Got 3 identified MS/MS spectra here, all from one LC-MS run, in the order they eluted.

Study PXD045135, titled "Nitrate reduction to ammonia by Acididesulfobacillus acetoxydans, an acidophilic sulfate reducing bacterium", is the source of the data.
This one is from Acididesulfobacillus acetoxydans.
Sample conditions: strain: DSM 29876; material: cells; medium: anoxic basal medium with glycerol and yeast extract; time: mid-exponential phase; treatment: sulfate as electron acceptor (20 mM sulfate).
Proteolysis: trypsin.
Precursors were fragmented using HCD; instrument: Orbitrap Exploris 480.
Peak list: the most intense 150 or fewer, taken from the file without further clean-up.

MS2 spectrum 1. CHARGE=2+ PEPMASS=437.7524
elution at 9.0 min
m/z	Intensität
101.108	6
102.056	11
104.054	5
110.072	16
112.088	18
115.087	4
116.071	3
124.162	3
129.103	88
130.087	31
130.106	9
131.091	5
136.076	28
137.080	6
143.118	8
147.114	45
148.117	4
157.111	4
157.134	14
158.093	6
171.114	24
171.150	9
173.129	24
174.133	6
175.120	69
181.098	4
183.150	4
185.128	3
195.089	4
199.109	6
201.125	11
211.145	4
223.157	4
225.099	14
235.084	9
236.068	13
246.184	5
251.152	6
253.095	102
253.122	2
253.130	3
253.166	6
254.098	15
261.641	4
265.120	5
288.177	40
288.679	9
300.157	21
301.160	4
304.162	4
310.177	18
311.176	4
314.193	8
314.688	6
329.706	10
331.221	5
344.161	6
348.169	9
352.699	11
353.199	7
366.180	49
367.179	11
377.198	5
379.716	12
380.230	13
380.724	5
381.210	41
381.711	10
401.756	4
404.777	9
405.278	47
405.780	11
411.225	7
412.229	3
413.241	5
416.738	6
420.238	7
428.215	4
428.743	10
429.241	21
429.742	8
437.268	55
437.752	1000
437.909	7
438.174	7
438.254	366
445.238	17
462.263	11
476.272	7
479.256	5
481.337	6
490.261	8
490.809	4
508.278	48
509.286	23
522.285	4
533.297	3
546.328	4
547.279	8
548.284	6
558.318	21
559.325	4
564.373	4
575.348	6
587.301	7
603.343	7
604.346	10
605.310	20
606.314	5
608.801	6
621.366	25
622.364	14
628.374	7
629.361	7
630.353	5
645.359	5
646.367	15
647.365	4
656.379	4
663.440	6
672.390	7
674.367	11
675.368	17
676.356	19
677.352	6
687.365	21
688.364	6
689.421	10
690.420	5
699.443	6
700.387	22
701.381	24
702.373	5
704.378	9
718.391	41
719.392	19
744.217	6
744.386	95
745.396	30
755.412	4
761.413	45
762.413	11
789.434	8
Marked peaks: 102.056: immonium E | 104.054: immonium M | 112.088: immonium R-NH3 | 143.118: a2+ | 157.111: y1-H2O+ | 158.093: y1-NH3+ | 171.114: b2+ | 175.120: y1+ | 288.177: y4++ | 288.679: y4++ M+1 | 300.157: b3+ | 301.160: b3+ M+1 | 314.193: y2-NH3+ | 331.221: y2+ | 352.699: y5++ | 353.199: y5++ M+1 | 381.210: y6++ | 381.711: y6++ M+1 | 413.241: b4+ | 428.743: prec-H2O++ | 429.241: prec-NH3++ | 429.742: prec-NH3++ M+1 | 437.752: prec++ | 438.254: prec++ M+1 | 445.238: y3-NH3+ | 462.263: y3+ | 558.318: y4-NH3+ | 559.325: y4-NH3+ M+1 | 575.348: y4+ | 672.390: a6+ | 687.365: y5-NH3+ | 688.364: y5-NH3+ M+1 | 700.387: b6+ | 744.386: y6-NH3+ | 745.396: y6-NH3+ M+1 | 761.413: y6+ | 762.413: y6+ M+1
Peptide call: IGEIMRR
Conf.: 99%
Intensity explained: 60%
Probable co-eluting peptide: DHIPTYK [z=2] - 147.114: y1+ | 253.095: b2+ | 310.177: y2+ | 366.180: b3+ | 411.225: y3+ | 508.278: y4+ | 621.366: y5+

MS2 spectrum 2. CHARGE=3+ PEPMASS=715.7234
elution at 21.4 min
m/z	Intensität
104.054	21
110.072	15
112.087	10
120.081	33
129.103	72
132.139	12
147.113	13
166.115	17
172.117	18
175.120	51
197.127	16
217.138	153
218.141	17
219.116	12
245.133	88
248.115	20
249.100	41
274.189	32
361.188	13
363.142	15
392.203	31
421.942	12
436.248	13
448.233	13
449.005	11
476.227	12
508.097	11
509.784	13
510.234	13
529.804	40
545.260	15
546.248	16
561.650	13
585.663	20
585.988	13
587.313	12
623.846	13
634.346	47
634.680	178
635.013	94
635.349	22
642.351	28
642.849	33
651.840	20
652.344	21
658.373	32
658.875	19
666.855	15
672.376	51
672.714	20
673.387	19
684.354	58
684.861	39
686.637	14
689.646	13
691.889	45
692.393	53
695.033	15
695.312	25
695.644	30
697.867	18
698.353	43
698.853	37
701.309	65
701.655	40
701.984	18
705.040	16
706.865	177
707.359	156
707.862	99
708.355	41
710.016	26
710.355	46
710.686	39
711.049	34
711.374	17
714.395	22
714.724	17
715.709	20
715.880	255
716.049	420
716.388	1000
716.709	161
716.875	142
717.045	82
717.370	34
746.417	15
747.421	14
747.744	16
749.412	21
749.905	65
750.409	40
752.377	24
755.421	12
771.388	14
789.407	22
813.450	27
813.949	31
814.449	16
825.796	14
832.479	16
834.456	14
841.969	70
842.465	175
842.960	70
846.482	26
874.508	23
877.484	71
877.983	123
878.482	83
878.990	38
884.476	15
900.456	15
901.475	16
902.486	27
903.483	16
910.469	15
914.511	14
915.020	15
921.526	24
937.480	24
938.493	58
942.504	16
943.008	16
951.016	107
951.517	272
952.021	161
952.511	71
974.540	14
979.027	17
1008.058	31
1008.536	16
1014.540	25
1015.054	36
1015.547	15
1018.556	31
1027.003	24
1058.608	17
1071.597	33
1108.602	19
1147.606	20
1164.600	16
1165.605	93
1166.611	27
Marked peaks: 104.054: immonium M | 110.072: immonium H | 112.087: immonium R-NH3 | 120.081: immonium F | 175.120: y1+ | 217.138: a2+ | 218.141: a2+ M+1 | 245.133: b2+ | 392.203: b3+ | 634.346: y17+++ | 642.351: y11++ | 642.849: y11++ M+1 | 691.889: y12++ | 692.393: y12++ M+1 | 749.412: y13++ | 813.450: y14++ | 813.949: y14++ M+1 | 814.449: y14++ M+2 | 841.969: y15++ | 877.484: y16++ | 877.983: y16++ M+1 | 878.482: y16++ M+2 | 878.990: y16++ M+3 | 901.475: b9-H2O+ | 942.504: y17-NH3++ | 943.008: y17-NH3++ M+1 | 951.016: y17++
Peptide call: MIFAGKDVGGLRPYQVTHR
Conf.: 99%
Intensity explained: 17%
Probable co-eluting peptide: VTKEETTIVEGSGQTAEIKK [z=3] - 147.113: y1+ | 789.407: b7+ | 874.508: y8+ | 902.486: b8+ | 1018.556: y10+ | 1147.606: y11+

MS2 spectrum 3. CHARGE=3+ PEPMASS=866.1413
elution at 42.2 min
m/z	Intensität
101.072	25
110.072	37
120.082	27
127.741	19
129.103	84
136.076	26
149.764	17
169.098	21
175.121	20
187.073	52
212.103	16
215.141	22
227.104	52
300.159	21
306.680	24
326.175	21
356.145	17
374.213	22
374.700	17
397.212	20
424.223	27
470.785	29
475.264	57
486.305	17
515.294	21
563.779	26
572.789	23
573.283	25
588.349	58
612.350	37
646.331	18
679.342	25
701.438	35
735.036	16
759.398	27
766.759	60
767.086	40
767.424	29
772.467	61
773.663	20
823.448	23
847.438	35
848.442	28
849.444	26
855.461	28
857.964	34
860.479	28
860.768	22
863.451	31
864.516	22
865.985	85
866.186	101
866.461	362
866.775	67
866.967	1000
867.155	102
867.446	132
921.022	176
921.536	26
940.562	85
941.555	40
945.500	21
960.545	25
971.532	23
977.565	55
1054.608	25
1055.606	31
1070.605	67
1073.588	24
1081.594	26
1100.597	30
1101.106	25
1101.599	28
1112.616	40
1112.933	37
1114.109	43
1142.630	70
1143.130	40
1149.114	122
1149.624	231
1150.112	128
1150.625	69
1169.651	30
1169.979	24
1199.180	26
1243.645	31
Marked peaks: 120.082: immonium F | 175.121: y1+ | 187.073: b2+ | 300.159: b3+ | 356.145: internal PEE | 397.212: b4+ | 470.785: y10++ | 475.264: y5+ | 588.349: y6+ | 701.438: y7+ | 772.467: y8+ | 940.562: y10+ | 1054.608: y11+ | 1055.606: y11+ M+1 | 1100.597: y21++ | 1101.106: y21++ M+1 | 1101.599: y21++ M+2 | 1149.114: y22++ | 1149.624: y22++ M+1
Peptide call: EGLPEEEAFRAITVNPAAILGVSGR
Conf.: 90%
Intensity explained: 20%